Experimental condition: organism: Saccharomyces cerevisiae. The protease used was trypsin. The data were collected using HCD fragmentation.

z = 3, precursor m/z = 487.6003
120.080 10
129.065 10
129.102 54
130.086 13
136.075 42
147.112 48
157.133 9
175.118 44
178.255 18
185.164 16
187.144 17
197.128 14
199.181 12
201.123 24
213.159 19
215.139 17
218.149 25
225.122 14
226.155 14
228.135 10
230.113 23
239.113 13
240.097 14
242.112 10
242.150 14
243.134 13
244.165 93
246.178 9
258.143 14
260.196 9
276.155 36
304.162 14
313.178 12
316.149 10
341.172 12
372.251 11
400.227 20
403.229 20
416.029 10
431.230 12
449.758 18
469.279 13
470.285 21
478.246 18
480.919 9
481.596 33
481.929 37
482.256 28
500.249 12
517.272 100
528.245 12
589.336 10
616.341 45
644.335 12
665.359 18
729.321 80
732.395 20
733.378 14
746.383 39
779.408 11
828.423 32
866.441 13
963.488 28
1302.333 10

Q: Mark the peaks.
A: y4 at 517.272 | y5 at 616.341 | y1 at 175.118 | immonium Y at 136.075 | p-NH3(3+) at 481.929 | p-H2O(3+) at 481.596 | b7-NH3 at 828.423 | y8(2+) at 482.256 | y8 at 963.488 | y3 at 403.229 | b6-NH3 at 665.359 | b2-NH3 at 240.097 | y2 at 304.162 | b2-H2O at 239.113 | y7 at 866.441 | y4-NH3 at 500.249 | y6 at 779.408

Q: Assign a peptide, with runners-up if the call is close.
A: QQIKPSYVNVER
Certainty: confident, 99%

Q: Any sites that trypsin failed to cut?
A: There are none.